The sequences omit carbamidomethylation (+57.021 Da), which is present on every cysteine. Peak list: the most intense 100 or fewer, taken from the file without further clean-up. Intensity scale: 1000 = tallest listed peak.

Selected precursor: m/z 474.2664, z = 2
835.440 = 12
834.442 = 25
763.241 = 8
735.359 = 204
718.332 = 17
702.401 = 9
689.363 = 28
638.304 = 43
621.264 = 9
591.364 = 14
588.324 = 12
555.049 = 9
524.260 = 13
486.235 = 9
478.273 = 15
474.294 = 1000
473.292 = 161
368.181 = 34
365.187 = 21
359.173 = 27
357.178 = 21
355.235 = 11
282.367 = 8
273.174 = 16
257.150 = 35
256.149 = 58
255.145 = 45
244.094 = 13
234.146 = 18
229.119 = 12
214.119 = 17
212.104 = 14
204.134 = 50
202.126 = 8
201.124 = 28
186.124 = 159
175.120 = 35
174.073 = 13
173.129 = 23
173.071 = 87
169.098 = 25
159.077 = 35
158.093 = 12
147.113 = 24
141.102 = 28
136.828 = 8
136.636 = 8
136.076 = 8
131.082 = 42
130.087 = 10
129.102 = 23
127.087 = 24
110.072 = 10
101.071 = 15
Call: IDQIIMSK 90%
PTMs: none
Order not fixed by the main ion series: none
Explained peaks: 101.07 = immonium Q; 129.10 = y1-H2O; 130.09 = y1-NH3; 147.11 = y1; 201.12 = a2; 202.13 = a2 isotope; 229.12 = b2; 234.15 = y2; 357.18 = b3; 365.19 = y3; 478.27 = y4; 591.36 = y5; 834.44 = y7; 835.44 = y7 isotope

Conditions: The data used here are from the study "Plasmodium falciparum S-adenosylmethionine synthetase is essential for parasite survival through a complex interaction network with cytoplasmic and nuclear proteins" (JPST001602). The sample: organism: Plasmodium falciparum; strain: NF54; extract: streptavidin pull-down of biotinylated proteins; method: nanoLC-MS/MS Orbitrap Exploris 480 DDA positive mode. Proteolysis: trypsin. Fragmentation by HCD.